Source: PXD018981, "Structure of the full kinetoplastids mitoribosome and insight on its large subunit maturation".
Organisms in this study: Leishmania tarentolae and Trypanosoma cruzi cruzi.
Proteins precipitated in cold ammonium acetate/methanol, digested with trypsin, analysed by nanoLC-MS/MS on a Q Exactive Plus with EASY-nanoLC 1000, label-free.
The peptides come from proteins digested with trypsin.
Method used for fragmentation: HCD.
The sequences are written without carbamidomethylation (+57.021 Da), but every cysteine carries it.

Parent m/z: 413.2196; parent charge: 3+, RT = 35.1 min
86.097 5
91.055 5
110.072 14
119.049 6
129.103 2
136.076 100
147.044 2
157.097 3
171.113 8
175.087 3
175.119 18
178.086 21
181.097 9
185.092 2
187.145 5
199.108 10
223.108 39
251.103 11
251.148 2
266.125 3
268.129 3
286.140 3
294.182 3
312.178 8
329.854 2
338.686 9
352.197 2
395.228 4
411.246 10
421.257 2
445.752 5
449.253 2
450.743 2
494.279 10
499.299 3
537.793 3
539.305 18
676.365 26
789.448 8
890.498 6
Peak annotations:
y1+: 175.119
y2+: 312.178
y3+: 411.246
y4+: 539.305
y5+: 676.365
y5++: 338.686
y6+: 789.448
y6++: 395.228
y7+: 890.498
y7++: 445.752
y8++: 494.279
y8+++: 329.854
y9++: 537.793
b2+: 251.103
a2+: 223.108
int SP-CO: 157.097
int PT-CO: 171.113
int PT-H2O: 181.097
int SP: 185.092
int PT: 199.108
int HQ: 266.125
int SPT-H2O: 268.129
int SPT: 286.140
int TIH: 352.197
int PTIH: 449.253
imm(L/I): 86.097
imm(H): 110.072
imm(Y): 136.076
Possible sequences:
  YSPTIHQVHR [99%]
Mods: none
Calculated mass: 1236.6364 Da
Cleavages seen: 9 of 9
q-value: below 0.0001
Species: Leishmania tarentolae
Precursor neutral mass: 1236.637 Da